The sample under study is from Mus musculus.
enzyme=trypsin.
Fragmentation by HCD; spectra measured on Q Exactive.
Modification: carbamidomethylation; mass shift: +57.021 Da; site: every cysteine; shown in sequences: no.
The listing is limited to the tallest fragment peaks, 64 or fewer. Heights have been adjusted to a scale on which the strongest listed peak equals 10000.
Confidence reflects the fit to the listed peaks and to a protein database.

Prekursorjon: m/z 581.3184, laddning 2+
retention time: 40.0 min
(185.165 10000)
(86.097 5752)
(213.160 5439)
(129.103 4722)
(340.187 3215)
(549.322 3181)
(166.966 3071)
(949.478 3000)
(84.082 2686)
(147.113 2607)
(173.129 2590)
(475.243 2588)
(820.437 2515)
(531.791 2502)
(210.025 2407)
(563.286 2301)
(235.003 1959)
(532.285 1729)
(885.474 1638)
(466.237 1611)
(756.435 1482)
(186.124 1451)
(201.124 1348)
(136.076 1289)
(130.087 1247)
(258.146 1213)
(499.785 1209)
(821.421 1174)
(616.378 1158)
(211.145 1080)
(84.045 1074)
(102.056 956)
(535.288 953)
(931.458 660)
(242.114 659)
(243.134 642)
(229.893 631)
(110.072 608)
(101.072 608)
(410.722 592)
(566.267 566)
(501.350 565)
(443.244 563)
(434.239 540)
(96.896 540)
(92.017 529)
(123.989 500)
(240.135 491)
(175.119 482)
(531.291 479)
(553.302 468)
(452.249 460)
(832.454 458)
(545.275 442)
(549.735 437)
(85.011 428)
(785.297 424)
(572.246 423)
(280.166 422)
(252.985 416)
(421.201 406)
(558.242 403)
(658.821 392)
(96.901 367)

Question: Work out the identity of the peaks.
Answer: 147.113 -> y1, 501.350 -> y4, 616.378 -> y5, 820.437 -> y7, 410.722 -> y7++, 949.478 -> y8, 475.243 -> y8++, 531.791 -> y9++, 213.160 -> b2, 129.103 -> y1-H2O, 130.087 -> y1-NH3, 756.435 -> y7-CH4SO, 443.244 -> y8-CH4SO++, 466.237 -> y8-H2O++, 499.785 -> y9-CH4SO++, 185.165 -> a2, 549.322 -> p-CH4SO++, 243.134 -> internal-LE, 84.045 -> Imm-E-H2O, 84.082 -> Imm-K-NH3, 86.097 -> Imm-L/I, 102.056 -> Imm-E

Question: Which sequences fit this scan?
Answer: VLEGM(+15.99)DVVRK
Match probability: 0.99

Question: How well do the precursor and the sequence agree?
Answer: The computed m/z is 581.3184; the error is therefore -0.1 ppm.

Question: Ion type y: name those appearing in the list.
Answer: y1, y4, y5, y7, y8 and y9.

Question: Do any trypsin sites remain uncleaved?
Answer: After R9; 1 in total.